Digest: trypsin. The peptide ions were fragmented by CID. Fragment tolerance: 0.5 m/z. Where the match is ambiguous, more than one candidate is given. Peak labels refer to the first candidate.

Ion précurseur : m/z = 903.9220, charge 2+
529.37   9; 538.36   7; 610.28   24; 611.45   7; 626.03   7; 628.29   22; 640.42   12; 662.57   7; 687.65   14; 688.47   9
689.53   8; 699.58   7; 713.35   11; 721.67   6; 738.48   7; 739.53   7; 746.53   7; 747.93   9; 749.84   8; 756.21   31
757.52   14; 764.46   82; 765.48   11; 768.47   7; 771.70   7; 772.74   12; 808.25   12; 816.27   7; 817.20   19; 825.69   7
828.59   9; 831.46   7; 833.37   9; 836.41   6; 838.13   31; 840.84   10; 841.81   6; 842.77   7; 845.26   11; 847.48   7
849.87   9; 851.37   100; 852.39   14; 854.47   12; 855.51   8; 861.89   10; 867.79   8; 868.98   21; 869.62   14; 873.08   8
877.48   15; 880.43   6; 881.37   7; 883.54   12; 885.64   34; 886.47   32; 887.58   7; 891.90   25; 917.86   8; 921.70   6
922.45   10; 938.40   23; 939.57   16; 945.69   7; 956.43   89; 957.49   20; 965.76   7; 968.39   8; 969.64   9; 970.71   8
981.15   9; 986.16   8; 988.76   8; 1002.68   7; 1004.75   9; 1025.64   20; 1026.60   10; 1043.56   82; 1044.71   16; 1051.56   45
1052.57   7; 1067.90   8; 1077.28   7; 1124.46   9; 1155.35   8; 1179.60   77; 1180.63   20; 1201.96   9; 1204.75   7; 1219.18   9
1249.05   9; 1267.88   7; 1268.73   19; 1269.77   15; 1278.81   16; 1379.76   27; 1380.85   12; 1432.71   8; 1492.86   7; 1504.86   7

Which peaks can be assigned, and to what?
y5 538.36 | y7 764.46 | y8 851.37 | y9 922.45 | y10 1051.56 | y11 1179.60 | y12 1278.81 | y13 1379.76 | y14 1492.86 | b5 529.37 | b6 628.29 | b7 756.21 | b8 885.64 | b9 956.43 | b10 1043.56 | y7-H2O 746.53 | b6-H2O 610.28 | b7-H2O 738.48 | b7-NH3 739.53 | b10-H2O 1025.64 | y7 13C 765.48 | y8 13C 852.39 | b9 13C 957.49 | b10-H2O 13C 1026.60 | b10 13C 1044.71 | y10 13C 1052.57 | y11 13C 1180.63 | y13 13C 1380.85

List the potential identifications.
1. GQELTVQEASPESFEGV 99%

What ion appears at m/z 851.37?
The ion at m/z 851.37 is y8, corresponding to the last 8 residues (SPESFEGV), charge 1+.